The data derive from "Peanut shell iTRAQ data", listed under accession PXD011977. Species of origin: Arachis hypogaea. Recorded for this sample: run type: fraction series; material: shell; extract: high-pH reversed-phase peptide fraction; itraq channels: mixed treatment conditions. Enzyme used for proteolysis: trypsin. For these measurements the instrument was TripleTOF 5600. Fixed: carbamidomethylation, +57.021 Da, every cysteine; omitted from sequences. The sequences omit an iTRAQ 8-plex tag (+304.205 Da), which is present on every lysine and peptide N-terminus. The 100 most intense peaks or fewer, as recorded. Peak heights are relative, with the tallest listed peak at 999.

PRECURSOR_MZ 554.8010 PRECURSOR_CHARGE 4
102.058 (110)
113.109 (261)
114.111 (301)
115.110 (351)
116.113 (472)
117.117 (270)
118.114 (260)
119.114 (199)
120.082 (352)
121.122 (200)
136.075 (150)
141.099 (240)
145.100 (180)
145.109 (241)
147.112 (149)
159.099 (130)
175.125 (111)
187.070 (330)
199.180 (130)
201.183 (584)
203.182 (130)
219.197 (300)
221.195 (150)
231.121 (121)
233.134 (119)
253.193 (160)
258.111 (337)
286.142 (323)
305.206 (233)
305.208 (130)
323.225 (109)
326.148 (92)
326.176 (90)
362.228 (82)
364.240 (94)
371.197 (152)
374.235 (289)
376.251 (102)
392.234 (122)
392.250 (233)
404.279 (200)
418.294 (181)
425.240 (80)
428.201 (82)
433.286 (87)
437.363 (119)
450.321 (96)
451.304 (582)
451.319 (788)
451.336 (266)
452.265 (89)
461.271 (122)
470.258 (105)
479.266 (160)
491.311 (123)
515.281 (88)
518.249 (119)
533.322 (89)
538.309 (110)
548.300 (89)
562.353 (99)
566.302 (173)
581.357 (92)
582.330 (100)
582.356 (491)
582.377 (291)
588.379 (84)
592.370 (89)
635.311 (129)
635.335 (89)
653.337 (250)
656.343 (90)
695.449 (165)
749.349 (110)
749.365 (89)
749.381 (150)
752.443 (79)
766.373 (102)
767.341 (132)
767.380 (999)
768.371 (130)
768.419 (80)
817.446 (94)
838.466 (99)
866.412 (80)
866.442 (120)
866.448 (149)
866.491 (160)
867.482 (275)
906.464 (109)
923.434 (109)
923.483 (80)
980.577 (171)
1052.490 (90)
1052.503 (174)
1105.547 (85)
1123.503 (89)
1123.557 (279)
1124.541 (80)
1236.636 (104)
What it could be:
1) SSSSNVGEALLGDIMK | very high
PTMs: only the fixed ones
Calculated mass: 2215.1980 Da
Backbone bonds with an ion: 14 of 15
Observed mass: 2215.175 Da
Residues whose order the peaks leave open: G12-D13
Labelled peaks: 113.109 reporter ion | 114.111 reporter ion | 115.110 reporter ion | 116.113 reporter ion | 117.117 reporter ion | 118.114 reporter ion | 119.114 reporter ion | 121.122 reporter ion | 305.208 tag ion | 392.250 b1 | 425.240 y5-H2O++ | 451.319 y1 | 461.271 b2-H2O | 479.266 b2 | 538.309 a3 | 548.300 b3-H2O | 566.302 b3 | 582.356 y2 | 635.335 b4-H2O | 653.337 b4 | 695.449 y3 | 749.365 b5-H2O | 767.380 b5 | 817.446 y13-NH3++ | 866.448 b6 | 867.482 y5 | 906.464 b7-NH3 | 923.483 b7 | 980.577 y6 | 1052.503 b8 | 1105.547 b9-H2O | 1123.557 b9 | 1236.636 b10